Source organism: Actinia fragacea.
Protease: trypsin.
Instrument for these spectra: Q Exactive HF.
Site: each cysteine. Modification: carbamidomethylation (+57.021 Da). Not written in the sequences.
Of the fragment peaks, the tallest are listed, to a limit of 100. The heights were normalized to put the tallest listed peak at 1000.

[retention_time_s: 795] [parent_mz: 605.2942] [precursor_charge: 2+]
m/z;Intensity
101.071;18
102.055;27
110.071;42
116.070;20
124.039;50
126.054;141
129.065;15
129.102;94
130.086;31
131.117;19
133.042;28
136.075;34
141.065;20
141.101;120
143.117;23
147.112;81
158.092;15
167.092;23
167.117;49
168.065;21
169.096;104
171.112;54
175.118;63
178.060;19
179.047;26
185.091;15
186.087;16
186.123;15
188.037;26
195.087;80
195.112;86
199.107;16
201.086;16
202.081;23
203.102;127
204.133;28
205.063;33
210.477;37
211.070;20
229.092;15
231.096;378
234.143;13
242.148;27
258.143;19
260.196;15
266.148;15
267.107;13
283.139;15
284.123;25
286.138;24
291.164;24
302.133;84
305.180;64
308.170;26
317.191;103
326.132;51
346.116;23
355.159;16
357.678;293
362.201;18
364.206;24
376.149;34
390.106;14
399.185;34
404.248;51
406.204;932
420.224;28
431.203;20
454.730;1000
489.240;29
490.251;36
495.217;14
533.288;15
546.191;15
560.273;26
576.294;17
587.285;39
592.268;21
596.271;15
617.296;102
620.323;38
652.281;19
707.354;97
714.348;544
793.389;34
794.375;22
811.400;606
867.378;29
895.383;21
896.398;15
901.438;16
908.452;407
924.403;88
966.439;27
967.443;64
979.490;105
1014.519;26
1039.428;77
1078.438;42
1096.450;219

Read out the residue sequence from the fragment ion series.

The neutral mass calculated from the precursor m/z 605.2942 and charge 2+ is 1208.574 Da.

Starting from water plus a proton (19.018), the y series reads from the C-terminus:
y1 175.118: +156.100 = R
y3 317.191: +142.073 = tentatively A + A
y5 489.240: +172.049 = a gap, perhaps D + G
y6 560.273: +71.033 = A
y7 617.296: +57.023 = G
y8 714.348: +97.052 = P
y9 811.400: +97.052 = P
y10 908.452: +97.052 = P
y11 979.490: +71.038 = A
Subtracting the last y ion from MH+: 230.09 = a gap, perhaps E + T, or M + V

The b series is read from the N-terminus and starts from a proton (1.007):
b2 231.096: +230.089 = a gap, perhaps E + T
b3 302.133: +71.037 = A
b4 399.185: +97.052 = P

These singly charged ions give only part of the sequence: [230.089]APPPGA[172.049][142.073]R.

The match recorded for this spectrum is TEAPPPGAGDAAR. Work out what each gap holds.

The gap of 230.089 is TE, calculated 230.090.
The gap of 172.049 is GD, calculated 172.048.
The gap of 142.073 is AA, calculated 142.074.
The whole peptide comes to 1208.579 Da, against 1208.574 measured.

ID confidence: high, 99%
Labelled peaks: 175.118 [y1]; 317.191 [y3]; 489.240 [y5]; 560.273 [y6]; 617.296 [y7]; 714.348 [y8]; 357.678 [y8 2+]; 811.400 [y9]; 406.204 [y9 2+]; 908.452 [y10]; 454.730 [y10 2+]; 979.490 [y11]; 490.251 [y11 2+]; 231.096 [b2]; 302.133 [b3]; 399.185 [b4]; 158.092 [y1-NH3]; 793.389 [y9-H2O]; 794.375 [y9-NH3]; 284.123 [b3-H2O]; 203.102 [a2]; 101.071 [GA-CO internal]; 129.065 [GA internal]; 141.101 [AP-CO internal]; 167.117 [PP-CO internal]; 169.096 [AP internal]; 186.087 [GAG internal]; 195.112 [PP internal]; 201.086 [EA internal]; 266.148 [APP internal]; 283.139 [PGAG internal]; 420.224 [PPPGA internal]; 495.217 [PPGAGD internal]; 102.055 [imm E]